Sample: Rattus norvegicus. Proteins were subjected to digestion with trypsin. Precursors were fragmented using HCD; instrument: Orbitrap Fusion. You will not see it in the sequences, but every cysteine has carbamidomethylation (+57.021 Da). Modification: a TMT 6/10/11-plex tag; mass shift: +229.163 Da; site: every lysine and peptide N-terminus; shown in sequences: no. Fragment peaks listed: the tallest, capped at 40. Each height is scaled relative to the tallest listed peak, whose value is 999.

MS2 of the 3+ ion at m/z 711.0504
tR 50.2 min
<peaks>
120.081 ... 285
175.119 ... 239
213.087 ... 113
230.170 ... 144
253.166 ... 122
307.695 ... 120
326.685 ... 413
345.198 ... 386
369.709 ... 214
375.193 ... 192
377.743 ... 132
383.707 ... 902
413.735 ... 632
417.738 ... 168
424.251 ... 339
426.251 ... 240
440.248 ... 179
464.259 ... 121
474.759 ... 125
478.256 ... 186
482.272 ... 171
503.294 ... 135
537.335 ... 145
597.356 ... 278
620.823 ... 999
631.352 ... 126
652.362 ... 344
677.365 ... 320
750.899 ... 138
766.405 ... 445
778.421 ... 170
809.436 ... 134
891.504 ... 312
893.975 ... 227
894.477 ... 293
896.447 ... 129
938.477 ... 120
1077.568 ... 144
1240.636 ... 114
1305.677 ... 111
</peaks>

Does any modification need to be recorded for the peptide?
No.

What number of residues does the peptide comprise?
Its length is 16 residues.

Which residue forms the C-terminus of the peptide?
Arginine, symbol R.

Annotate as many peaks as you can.
120.081  imm(F)
175.119  y1
213.087  int PD
230.170  intact tag
307.695  b3 2+
345.198  b1
413.735  b5 2+
478.256  b6 2+
482.272  int LRPD
503.294  y4
597.356  b3-NH3
620.823  b9 2+
631.352  y5
677.365  b10 2+
750.899  b11 2+
778.421  y6
809.436  b5-NH3
891.504  y7
893.975  y15 2+
894.477  y15 2+ iso1
938.477  b6-NH3
1077.568  y9
1240.636  b9
1305.677  y11

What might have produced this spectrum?
DLRPDEVADLFQVTQR
Confidence: firm
Other candidates: none close

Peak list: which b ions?
b1, b3, b5, b6, b9, b10 and b11.